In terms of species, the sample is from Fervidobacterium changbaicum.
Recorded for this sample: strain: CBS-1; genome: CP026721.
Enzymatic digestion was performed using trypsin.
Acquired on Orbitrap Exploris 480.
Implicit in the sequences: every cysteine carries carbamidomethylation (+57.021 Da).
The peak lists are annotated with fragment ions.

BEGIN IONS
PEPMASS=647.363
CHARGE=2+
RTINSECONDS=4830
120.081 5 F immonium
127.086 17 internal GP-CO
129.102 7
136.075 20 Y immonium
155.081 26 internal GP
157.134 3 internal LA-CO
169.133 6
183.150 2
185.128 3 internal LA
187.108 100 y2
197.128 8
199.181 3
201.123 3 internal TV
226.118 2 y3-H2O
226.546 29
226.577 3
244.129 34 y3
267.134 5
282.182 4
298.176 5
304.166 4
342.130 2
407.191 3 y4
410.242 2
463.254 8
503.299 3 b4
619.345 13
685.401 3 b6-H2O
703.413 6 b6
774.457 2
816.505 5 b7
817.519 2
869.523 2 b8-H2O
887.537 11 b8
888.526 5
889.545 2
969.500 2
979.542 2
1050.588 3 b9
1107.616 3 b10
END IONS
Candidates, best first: {"KFNITVLAYGPA": 0.99}
Formula: C62H96N14O16 | Calculated monoisotopic mass: 1292.7129 Da | Share of listed intensity explained: 68% | Backbone bonds with an ion: 6 of 11 | From protein: Peptide ABC transporter substrate-binding protein (CBS1_06675, A0ABX5QSF3) | Location: 294-305 | Protein's organism: Fervidobacterium changbaicum